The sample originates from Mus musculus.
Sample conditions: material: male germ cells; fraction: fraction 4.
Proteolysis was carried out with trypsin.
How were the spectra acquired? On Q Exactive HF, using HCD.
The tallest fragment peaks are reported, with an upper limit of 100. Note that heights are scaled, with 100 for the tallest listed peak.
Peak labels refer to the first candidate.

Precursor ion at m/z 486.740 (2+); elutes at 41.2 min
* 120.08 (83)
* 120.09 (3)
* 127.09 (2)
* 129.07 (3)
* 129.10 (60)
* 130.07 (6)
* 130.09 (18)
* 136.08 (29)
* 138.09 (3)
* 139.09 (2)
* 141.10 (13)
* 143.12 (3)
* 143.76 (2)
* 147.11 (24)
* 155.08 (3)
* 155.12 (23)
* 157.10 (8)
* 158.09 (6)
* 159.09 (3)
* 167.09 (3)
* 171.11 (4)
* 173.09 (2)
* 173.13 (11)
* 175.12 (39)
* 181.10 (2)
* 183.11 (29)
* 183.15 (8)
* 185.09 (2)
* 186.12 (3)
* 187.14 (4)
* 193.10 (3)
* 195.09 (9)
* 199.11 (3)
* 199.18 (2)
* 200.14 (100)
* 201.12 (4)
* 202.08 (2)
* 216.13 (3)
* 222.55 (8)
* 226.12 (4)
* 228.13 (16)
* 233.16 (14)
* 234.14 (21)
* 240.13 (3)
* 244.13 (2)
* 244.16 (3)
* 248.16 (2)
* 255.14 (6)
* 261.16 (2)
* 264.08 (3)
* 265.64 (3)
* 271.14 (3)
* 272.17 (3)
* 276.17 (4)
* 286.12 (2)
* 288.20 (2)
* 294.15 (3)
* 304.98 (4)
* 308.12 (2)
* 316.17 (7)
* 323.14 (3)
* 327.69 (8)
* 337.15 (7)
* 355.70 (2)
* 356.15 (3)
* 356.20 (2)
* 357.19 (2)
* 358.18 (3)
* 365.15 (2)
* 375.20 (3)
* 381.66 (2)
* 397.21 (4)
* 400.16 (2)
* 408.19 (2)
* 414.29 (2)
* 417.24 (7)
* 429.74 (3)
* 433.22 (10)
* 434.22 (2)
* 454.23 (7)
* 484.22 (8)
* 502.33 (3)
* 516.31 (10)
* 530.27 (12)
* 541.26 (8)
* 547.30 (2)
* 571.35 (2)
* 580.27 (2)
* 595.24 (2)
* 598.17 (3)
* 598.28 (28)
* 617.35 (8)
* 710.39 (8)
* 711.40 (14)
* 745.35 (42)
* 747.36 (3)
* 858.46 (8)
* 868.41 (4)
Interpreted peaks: y1 at 147.11; y2 at 234.14; y3 at 397.21; y4 at 454.23; y5 at 541.26; y6 at 598.28; y7 at 745.35; b2 at 228.13; b3 at 375.20; y1-H2O at 129.10; y1-NH3 at 130.09; y2-H2O at 216.13; y6-H2O at 580.27; b3-H2O at 357.19; b3-NH3 at 358.18; a2 at 200.14; GSG internal at 202.08; LF-CO internal at 233.16; LF internal at 261.16; SGY internal at 308.12; immonium F at 120.08; immonium Y at 136.08
Possible identities:
  NLFGSGYSK, probability 99%
Modified residues: none | Calculated mass: 971.4712 Da | Explained intensity: 53% | Bonds covered: 7 of 8 | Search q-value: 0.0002 | Protein: Kinesin-like protein KIF1B (Kif1b, Q60575) | Organism: Mus musculus | Precursor neutral mass: 971.465 Da